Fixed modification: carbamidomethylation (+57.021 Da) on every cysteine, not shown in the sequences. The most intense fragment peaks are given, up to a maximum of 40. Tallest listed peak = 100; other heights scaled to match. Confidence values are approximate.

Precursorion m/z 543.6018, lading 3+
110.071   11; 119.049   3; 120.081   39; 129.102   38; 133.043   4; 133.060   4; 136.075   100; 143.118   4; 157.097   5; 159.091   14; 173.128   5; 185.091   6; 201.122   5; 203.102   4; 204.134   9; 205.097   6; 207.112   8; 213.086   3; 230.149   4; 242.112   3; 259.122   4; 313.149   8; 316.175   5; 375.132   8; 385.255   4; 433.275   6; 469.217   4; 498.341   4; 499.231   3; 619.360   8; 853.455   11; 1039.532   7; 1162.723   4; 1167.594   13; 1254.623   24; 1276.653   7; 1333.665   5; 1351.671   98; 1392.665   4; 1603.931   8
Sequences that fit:
1. GGYPSGAWSFWTKKG	0.99
PTMs: none
Error: +3.2 ppm
Matched intensity: 71%
Cleavages seen: 8 of 14
Measured neutral mass: 1627.784 Da
Fragment annotation: y2+ +KG = 204.134, y4+ +TK = 433.275, y5+ +W = 619.360, y7+ +SF = 853.455, y8+ +W = 1039.532, y10+ +GA = 1167.594, y11+ +S = 1254.623, y12+ +P = 1351.671, y12-H2O+ = 1333.665, int PS-CO = 157.097, int PS = 185.091, int TK = 230.149, int PSG = 242.112, int PSGA = 313.149, int PSGAW = 499.231, Imm-F = 120.081, Imm-Y = 136.075, Imm-W = 159.091

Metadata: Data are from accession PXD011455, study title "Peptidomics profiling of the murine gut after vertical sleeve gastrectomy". Origin (species): Mus musculus. Recorded for this sample: extract: 80% acetonitrile supernatant, HLB solid phase extraction, reduced and alkylated peptides. Data were acquired on peptides that had not been treated with a protease. The data come from Q Exactive.